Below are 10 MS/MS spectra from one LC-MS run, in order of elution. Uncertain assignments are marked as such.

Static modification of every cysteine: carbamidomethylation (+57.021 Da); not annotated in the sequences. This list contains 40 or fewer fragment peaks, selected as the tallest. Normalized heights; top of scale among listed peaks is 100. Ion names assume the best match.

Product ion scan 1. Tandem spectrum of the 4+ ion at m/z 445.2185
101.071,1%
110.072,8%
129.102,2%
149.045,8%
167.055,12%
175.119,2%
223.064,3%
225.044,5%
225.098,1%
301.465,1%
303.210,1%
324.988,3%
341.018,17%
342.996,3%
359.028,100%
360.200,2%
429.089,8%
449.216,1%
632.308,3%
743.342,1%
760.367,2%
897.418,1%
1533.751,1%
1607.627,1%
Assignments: immonium H 110.07, y6+ 632.31, y7+ 760.37, y1+ 175.12, y3+ 360.20, y8++ 449.22, y7-NH3+ 743.34, y8+ 897.42, immonium Q 101.07
Leading candidate: LNSHMNALHQGSQANR
Conf.: good, 90%
Mods: none | Chemical formula: C71H116N28O24S | Calculated mass: 1776.8438 Da | Mass error: +0.6 ppm | Bond coverage: 5 of 15

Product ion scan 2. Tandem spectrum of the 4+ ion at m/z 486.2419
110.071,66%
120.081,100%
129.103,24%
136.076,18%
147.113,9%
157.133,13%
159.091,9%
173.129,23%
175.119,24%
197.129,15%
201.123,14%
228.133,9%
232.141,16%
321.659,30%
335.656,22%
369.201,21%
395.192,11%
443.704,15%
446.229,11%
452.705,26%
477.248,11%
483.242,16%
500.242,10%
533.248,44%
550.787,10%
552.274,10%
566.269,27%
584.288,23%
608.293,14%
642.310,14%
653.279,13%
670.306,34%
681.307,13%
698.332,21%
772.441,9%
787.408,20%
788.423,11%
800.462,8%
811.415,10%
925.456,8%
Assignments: immonium F 120.08, immonium H 110.07, b4+ 533.25, b5+ 670.31, b9++ 566.27, b7++ 452.71, y1+ 175.12, SL-CO internal 173.13, y5+ 584.29, b5++ 335.66, y6+ 698.33, y3+ 369.20, y4+ 483.24, y2+ 232.14, b7-H2O++ 443.70, SL internal 201.12, a5+ 642.31, b5-NH3+ 653.28, y6-NH3+ 681.31, b8-H2O++ 500.24, y7+ 811.42, LN internal 228.13, y8+ 925.46
Leading candidate: DRFNHFSLNLNTNHGR
Conf.: firm, 99%
Mods: none | Chemical formula: C83H124N30O25 | Calculated mass: 1940.9354 Da | Mass error: +1.6 ppm | Bond coverage: 11 of 15

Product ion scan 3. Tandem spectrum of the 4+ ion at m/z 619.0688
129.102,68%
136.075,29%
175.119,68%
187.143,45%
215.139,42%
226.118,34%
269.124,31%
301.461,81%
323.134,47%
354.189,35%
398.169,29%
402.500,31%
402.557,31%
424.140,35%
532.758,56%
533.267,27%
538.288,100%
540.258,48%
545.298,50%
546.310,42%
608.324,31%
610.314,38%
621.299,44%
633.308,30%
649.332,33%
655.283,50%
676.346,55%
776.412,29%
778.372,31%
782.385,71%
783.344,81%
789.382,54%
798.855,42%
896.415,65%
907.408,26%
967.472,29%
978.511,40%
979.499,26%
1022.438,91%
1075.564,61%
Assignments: y10++ 538.29, y7+ 782.39, y1+ 175.12, y10+ 1075.56, b8+ 789.38, b6+ 621.30, y9+ 978.51, y5+ 608.32, PQGD internal 398.17
Leading candidate: HGPISEPAPQGDVLPPVSSPQAHR
Conf.: good, 90%
Mods: none | Chemical formula: C108H169N33O34 | Calculated mass: 2472.2510 Da | Mass error: -2.0 ppm | Bond coverage: 7 of 23

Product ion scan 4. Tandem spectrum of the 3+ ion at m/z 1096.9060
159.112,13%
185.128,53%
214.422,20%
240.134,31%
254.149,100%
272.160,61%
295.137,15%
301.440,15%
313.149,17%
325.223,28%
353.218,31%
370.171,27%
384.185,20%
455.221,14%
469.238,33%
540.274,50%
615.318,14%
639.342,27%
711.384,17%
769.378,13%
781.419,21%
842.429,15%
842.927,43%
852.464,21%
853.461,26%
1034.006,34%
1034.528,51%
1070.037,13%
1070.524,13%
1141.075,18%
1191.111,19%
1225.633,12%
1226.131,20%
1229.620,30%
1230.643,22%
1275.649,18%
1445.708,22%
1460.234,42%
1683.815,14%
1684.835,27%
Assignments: b3-H2O+ 254.15, b3+ 272.16, b2+ 185.13, y22++ 1034.01, PSGGAV internal 469.24, AAP internal 240.13, b4-H2O+ 353.22, y11+ 1229.62, PSGGA internal 370.17, PGSAA internal 384.19, y27++ M+1 1226.13, APGS internal 313.15, y17++ 842.43, y11++ 615.32, PAAGSA internal 455.22, y27++ 1225.63
Leading candidate: LASVPSGGAVAVAAAPGSAAPAAGSAPAAAEEKKEEK
Conf.: tentative, 60%

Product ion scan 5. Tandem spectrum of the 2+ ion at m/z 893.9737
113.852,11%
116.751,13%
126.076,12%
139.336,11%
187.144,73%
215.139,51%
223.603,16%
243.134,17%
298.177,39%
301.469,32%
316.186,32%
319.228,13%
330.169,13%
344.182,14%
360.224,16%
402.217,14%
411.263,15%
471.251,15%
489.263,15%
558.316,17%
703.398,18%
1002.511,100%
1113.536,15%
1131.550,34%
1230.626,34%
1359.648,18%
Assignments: a2+ 187.14, b2+ 215.14, b3-H2O+ 298.18, b3+ 316.19, y6+ 703.40, b5+ 558.32, LE internal 243.13, y3+ 360.22, b4-H2O+ 411.26, y10-NH3+ 1113.54, y4-H2O+ 471.25, y4+ 489.26, TLE internal 344.18
Leading candidate: TITLEVEPSNTIENVK
Conf.: good, 90%
Mods: none | Chemical formula: C77H131N19O29 | Calculated mass: 1785.9360 Da | Mass error: -1.8 ppm | Bond coverage: 6 of 15 | Protein's organism: Sus scrofa

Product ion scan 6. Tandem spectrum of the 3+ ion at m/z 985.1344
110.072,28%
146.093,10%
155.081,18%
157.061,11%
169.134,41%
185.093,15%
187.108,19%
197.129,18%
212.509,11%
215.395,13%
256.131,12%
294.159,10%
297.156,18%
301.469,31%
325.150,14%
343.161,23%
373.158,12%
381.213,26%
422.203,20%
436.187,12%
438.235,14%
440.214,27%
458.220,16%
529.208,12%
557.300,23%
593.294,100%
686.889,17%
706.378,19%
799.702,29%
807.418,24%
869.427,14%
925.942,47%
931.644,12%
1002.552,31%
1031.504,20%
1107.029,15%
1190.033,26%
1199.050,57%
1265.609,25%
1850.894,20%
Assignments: y5+ 593.29, y24++ 1199.05, y18++ 925.94, PV-CO internal 169.13, immonium H 110.07, b5-H2O+ 440.21, y3+ 381.21, y24-H2O++ 1190.03, y11+ 1265.61, y7+ 807.42, b6+ 557.30, b4-H2O+ 343.16, y9+ 1031.50, y18+ 1850.89, b2+ 187.11, y6+ 706.38, PV internal 197.13, b5+ 458.22, y22++ 1107.03, SP internal 185.09, PVPSG internal 438.24, b3-H2O+ 256.13
Leading candidate: VSSSPVPSGMSSPSGGSTVSFSHTLPDFSK
Conf.: good, 90%
Mods: none | Chemical formula: C127H197N33O46S | Calculated mass: 2952.3811 Da | Mass error: +0.1 ppm | Bond coverage: 11 of 29

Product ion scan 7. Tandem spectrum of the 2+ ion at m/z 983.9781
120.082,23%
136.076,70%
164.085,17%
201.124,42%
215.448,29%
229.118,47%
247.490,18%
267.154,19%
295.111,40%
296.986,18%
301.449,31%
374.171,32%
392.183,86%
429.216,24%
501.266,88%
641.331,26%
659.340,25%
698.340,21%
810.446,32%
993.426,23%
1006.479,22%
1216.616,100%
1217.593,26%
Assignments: y11+ 1216.62, y4+ 501.27, b3+ 392.18, immonium Y 136.08, b2+ 229.12, a2+ 201.12, YM internal 295.11, b3-H2O+ 374.17, y6-H2O+ 641.33, y6+ 659.34, immonium F 120.08, y9+ 1006.48
Leading candidate: EVYMVEPLAFEGTPEQK
Conf.: good, 90%
Mods: none | Chemical formula: C89H135N19O29S | Calculated mass: 1965.9394 Da | Mass error: +1.2 ppm | Bond coverage: 6 of 16

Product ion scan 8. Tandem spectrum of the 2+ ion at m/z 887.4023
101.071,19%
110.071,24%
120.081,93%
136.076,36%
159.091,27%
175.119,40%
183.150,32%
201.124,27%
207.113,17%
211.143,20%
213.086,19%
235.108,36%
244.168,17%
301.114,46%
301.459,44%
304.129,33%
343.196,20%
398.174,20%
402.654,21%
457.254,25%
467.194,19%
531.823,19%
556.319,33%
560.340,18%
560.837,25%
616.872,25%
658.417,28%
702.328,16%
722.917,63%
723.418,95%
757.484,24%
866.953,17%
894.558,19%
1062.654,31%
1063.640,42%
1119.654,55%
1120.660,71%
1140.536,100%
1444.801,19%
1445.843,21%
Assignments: y10+ 1140.54, immonium F 120.08, b3+ 301.11, y1+ 175.12, y5+ 556.32, immonium W 159.09, y4+ 457.25, immonium Q 101.07
Leading candidate: DGQWFPAWDDVPQGR
Conf.: good, 90%
Mods: none | Chemical formula: C81H108N22O24 | Calculated mass: 1772.7907 Da | Mass error: -0.4 ppm | Bond coverage: 5 of 14

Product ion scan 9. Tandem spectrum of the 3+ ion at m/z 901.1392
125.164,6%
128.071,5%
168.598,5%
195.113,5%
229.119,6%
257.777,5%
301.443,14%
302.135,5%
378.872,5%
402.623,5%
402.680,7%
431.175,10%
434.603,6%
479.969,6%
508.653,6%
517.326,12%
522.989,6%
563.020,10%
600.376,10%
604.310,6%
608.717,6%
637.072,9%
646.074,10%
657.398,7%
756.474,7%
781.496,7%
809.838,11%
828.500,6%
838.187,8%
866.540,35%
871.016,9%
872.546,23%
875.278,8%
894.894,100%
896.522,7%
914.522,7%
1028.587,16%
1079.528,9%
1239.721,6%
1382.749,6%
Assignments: y10+ 1028.59, y7+ 756.47, b5+ 604.31
Leading candidate: VYVNQVCEDVLSGPLNSAVQLAGLR
Conf.: tentative, 60%

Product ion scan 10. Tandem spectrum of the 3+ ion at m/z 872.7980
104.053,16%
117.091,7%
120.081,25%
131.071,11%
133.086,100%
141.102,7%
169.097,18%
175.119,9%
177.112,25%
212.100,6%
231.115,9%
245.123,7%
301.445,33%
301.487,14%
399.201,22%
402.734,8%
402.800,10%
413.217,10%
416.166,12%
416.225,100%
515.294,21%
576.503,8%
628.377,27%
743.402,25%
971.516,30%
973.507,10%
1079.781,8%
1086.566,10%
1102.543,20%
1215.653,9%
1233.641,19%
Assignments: y4+ 416.23, y9+ 971.52, y6+ 628.38, y7+ 743.40, immonium F 120.08, y4-NH3+ 399.20, y5+ 515.29, y10+ 1102.54, b11+ 1233.64, PA internal 169.10, immonium M 104.05, b10+ 1086.57, b9+ 973.51, MV internal 231.12, y11+ 1215.65, y1+ 175.12, PA-CO internal 141.10, y2-NH3+ 245.12
Leading candidate: LYGSPLNIDLFPALMVEDLVPGSR
Conf.: good, 90%
Mods: none | Chemical formula: C120H190N28O35S | Calculated mass: 2615.3669 Da | Mass error: +2.0 ppm | Bond coverage: 11 of 23

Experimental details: The sample derives from Sus scrofa domesticus. Enzyme used for proteolysis: trypsin. Mass spectrometer: Q Exactive HF. Fragmentation method: HCD.